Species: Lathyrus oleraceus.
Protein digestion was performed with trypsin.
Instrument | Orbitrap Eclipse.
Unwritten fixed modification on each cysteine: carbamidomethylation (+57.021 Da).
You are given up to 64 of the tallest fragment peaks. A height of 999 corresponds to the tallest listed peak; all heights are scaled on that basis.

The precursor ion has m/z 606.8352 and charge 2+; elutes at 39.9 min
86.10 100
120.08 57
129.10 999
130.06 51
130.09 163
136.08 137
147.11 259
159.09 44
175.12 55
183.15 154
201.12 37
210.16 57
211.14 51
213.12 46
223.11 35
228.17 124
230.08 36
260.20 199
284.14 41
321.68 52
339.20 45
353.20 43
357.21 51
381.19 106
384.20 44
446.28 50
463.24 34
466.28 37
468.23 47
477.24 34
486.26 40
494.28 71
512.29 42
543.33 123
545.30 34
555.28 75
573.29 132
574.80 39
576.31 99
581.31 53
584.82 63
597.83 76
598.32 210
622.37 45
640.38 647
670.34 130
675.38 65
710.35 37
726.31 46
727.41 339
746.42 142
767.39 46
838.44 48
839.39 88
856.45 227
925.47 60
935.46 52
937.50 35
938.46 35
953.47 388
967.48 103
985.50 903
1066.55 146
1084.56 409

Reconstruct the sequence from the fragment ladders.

The precursor m/z of 606.8352 at charge 2+ translates to a neutral mass of 1211.656 Da.

y series read C-terminus first; origin at water plus a proton (19.018):
y1 147.11: +128.09 = K
y2 260.20: +113.09 = L/I
y3 446.28: +186.08 = W
y4 543.33: +97.05 = P
y5 640.38: +97.05 = P
y6 727.41: +87.03 = S
y7 856.45: +129.04 = E
y8 985.50: +129.05 = E
y9 1084.56: +99.06 = V
Between the last y ion and the whole peptide (MH+): 128.10 = K

b ladder as read from the N-terminus, with a proton (1.007) as the base:
b2 228.17: +227.16 = a gap consistent with K + V
b3 357.21: +129.04 = E
b4 486.26: +129.05 = E
b5 573.29: +87.03 = S
b6 670.34: +97.05 = P
b7 767.39: +97.05 = P
b8 953.47: +186.08 = W
b9 1066.55: +113.08 = L/I
What remains between the final b ion and the whole peptide (MH+, less water)? 128.10 = K

Peptide: KVEESPPWIK | calculated mass: 1211.655 Da. The steps do not tell L from I, so the letters chosen there are not shown by the ladders.

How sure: 99%
Annotated peaks:
  129.10 y1-H2O
  985.50 y8
  640.38 y5
  1084.56 y9
  953.47 b8
  727.41 y6
  147.11 y1
  856.45 y7
  598.32 prec-NH3++
  260.20 y2
  130.09 y1-NH3
  1066.55 b9
  573.29 b5
  670.34 b6
  228.17 b2
  543.33 y4
  381.19 PPW internal
  967.48 y8-H2O
  86.10 imm L/I
  597.83 prec-H2O++
  555.28 b5-H2O
  494.28 PPWI internal
  925.47 a8
  210.16 b2-H2O
  935.46 b8-H2O
  211.14 b2-NH3
  357.21 b3
  446.28 y3
  838.44 y7-H2O
  468.23 b8-H2O++
  767.39 b7
  339.20 b3-H2O
  159.09 imm W
  384.20 b7++
  284.14 PW internal
  486.26 b4
  477.24 b8++